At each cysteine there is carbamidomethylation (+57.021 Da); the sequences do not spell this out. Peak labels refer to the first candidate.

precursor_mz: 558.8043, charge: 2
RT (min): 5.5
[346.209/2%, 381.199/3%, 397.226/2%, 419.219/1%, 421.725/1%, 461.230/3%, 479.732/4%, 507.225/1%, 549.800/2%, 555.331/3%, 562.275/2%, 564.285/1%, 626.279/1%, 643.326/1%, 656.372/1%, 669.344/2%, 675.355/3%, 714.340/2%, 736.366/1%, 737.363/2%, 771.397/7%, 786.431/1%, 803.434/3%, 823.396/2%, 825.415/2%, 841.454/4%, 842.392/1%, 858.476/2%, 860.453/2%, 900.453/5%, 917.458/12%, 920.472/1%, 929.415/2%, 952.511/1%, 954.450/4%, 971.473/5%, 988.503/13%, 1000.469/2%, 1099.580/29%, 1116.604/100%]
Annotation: {"346.21": "y3", "421.73": "b8++", "461.23": "y4", "549.80": "precursor-H2O++", "555.33": "b5", "562.28": "y5", "656.37": "b6", "675.36": "y6", "771.40": "b7", "803.43": "y7", "825.42": "b8-NH3", "900.45": "y8-NH3", "917.46": "y8", "971.47": "y9-NH3", "988.50": "y9", "1116.60": "precursor"}
Putative peptide: KANQLTDAQK [confident, 99%]
Modifications: none; Molecular formula: C46H81N15O17; Precursor mass error: +0.5 ppm; Explained intensity: 69%; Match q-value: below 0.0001; Precursor neutral mass: 1115.594 Da; Order taken from the database: Q9-K10

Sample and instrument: In terms of species, the sample is from Flavobacterium johnsoniae. Enzymatic digestion was performed using trypsin. The data come from timsTOF Pro.